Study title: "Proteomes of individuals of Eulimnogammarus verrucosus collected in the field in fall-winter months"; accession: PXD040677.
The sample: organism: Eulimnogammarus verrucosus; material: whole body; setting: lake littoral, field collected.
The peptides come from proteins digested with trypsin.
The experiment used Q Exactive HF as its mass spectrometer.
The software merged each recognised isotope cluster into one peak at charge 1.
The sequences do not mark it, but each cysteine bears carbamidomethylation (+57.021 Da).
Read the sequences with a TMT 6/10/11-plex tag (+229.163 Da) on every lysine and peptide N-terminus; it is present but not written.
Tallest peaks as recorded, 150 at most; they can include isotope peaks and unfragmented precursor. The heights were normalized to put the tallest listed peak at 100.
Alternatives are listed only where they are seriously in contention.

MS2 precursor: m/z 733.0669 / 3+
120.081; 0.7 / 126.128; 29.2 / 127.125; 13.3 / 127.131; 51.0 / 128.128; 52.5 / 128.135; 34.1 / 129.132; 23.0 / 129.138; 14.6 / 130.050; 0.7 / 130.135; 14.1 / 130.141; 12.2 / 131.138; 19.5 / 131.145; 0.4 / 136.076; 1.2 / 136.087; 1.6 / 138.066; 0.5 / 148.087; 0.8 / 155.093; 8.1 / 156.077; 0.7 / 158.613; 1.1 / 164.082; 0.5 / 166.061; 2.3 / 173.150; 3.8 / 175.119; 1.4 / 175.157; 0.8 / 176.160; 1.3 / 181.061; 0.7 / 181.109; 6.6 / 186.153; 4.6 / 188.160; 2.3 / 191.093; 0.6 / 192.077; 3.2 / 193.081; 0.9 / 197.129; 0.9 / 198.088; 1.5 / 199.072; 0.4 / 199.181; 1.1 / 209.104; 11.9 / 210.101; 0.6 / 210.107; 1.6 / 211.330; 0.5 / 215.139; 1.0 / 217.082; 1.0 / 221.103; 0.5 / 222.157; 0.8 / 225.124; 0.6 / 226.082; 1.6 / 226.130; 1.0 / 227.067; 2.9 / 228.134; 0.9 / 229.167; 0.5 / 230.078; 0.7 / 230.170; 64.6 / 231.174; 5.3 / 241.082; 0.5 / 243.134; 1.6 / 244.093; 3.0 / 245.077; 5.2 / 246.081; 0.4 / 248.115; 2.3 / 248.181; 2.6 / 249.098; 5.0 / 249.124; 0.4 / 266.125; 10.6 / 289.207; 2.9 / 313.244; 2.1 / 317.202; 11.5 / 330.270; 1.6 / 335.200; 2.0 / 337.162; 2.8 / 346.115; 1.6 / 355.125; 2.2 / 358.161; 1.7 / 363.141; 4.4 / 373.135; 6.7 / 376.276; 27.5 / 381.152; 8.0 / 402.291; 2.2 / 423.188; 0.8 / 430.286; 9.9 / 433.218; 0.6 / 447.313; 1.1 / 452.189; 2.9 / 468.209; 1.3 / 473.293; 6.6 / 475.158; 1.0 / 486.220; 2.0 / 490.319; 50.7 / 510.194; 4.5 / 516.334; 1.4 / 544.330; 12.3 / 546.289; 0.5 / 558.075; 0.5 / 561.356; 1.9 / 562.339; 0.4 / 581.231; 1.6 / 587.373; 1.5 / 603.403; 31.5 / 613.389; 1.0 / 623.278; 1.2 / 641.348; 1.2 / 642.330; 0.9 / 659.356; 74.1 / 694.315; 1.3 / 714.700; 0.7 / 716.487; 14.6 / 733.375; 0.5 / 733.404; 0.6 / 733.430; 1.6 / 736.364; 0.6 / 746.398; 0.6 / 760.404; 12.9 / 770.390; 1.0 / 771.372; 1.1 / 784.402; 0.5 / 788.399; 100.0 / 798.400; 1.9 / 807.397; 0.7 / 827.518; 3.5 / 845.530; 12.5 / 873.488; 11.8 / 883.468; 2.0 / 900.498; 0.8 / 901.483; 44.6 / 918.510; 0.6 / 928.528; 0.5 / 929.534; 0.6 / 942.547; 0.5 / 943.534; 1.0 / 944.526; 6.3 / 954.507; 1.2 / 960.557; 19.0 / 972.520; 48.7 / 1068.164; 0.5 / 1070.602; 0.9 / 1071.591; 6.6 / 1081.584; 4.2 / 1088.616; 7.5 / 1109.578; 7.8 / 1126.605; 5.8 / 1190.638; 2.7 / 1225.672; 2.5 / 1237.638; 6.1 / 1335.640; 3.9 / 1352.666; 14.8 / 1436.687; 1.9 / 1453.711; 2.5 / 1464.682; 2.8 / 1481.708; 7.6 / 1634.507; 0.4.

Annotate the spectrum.
y1 +K 376.28
y2 +N 490.32
y3 +I 603.40
y4 +L 716.49
y5 +E 845.53
y6 +D 960.56
y7 +Q 1088.62
y8 +H 1225.67
b1 +S 317.20
b2 +L 430.29
b3 +N 544.33
b4 +D 659.36
b5 +E 788.40
b6 +I 901.48
b7 +A 972.52
b8 +H 1109.58
b9 +Q 1237.64
b10 +D 1352.67
b11 +E 1481.71
y2-17 473.29
y5-18 827.52
y6-18 942.55
y6-17 943.53
y7-18 1070.60
y7-17 1071.59
b4-18 641.35
b4-17 642.33
b5-18 770.39
b5-17 771.37
b6-18 883.47
b7-18 954.51
b8-18^2 546.29
b10-17 1335.64
b11-17 1464.68
a1 289.21
a2 402.29
a3 516.33
a5 760.40
a6 873.49
a7 944.53
a8 1081.58
a11 1453.71
internal AH-28 181.11
internal AH 209.10
internal EI-28 215.14
internal DE-28 217.08
internal EI-18 225.12
internal DE-18 227.07
internal LN 228.13
internal ND 230.08
internal EI 243.13
internal QD 244.09
internal DE 245.08
internal HQ 266.13
internal AHQ 337.16
internal QDE-18 355.13
internal DEI 358.16
internal QDE 373.14
internal HQD 381.15
internal AHQD 452.19
internal QDEL 486.22
internal HQDE 510.19
tag ion 230.17
tag reporter 126.13
tag reporter 127.13
tag reporter 127.13
tag reporter 128.13
tag reporter 128.14
tag reporter 129.13
tag reporter 129.14
tag reporter 130.14
tag reporter 130.14
tag reporter 131.14
tag reporter 131.15
internal AH 13C 210.11
tag ion 13C 231.17
internal DE 13C 246.08

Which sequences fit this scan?
- SLNDEIAHQDELINK	99%

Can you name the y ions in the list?
y1, y2, y3, y4, y5, y6, y7 and y8.